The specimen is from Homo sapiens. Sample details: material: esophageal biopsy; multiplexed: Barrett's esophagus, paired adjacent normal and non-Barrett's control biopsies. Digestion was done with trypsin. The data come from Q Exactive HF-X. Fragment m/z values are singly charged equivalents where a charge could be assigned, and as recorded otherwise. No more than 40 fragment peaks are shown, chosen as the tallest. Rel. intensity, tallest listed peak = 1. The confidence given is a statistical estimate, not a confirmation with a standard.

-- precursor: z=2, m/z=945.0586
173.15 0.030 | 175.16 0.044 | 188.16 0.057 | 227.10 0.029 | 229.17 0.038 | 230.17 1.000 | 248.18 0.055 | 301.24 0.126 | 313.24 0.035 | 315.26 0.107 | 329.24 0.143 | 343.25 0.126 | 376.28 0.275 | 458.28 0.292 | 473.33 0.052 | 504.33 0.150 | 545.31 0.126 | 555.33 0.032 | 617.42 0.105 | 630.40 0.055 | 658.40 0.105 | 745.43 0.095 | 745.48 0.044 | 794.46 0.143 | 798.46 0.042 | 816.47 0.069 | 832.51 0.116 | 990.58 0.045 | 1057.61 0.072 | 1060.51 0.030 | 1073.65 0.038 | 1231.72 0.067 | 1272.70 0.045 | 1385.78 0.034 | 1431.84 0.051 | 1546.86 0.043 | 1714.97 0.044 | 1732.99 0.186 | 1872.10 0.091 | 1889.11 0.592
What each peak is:
230.17  intact tag
315.26  a1
343.25  b1
376.28  y1
458.28  b2
504.33  y2
545.31  b3
617.42  y3
630.40  a4
658.40  b4
745.43  b5
745.48  y4
798.46  b6-H2O
816.47  b6
832.51  y5
1057.61  b8
1073.65  y7
1231.72  y9
1272.70  b10
1385.78  b11
1431.84  y11
1546.86  y12
1889.11  p
Match: (+229.16)-IDSLSAQLSQLQK(+229.16)
Reliability: 99%
Modified residues: a TMT 6/10/11-plex tag on the N-terminus and a TMT 6/10/11-plex tag on K13
Chemical formula: C77[13C]8H147N19[15N]2O26
Calculated mass: 1888.1035 Da
Share of listed intensity explained: 76%
Protein match: Prelamin-A/C (LMNA, P02545)
Location: 299-311
Taxon: Homo sapiens
Measured neutral mass: 1888.103 Da
Order taken from the database: Q7-L8